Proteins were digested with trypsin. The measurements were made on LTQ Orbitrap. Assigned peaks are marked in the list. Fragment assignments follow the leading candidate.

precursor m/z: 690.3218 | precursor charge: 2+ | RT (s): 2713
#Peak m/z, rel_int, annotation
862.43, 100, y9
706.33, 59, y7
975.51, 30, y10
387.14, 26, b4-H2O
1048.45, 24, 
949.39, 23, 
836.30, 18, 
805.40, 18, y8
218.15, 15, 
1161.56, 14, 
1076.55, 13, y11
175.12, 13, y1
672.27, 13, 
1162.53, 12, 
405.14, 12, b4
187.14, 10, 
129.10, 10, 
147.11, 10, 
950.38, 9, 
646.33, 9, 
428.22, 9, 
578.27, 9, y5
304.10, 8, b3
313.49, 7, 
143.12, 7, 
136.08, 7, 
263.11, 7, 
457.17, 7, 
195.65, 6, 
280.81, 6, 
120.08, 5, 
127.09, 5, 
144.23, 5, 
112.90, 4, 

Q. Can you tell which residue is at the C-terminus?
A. Arginine, written R.

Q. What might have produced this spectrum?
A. DGMTIGVGAGQMSR
How sure: fairly confident, 90%

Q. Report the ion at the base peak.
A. At m/z 862.43 the ion is y9, which denotes the last 9 residues (GVGAGQMSR), charge 1+.

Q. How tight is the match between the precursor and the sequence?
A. Calculated m/z: 690.3239; error: -3.1 ppm.

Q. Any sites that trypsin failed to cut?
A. There are none.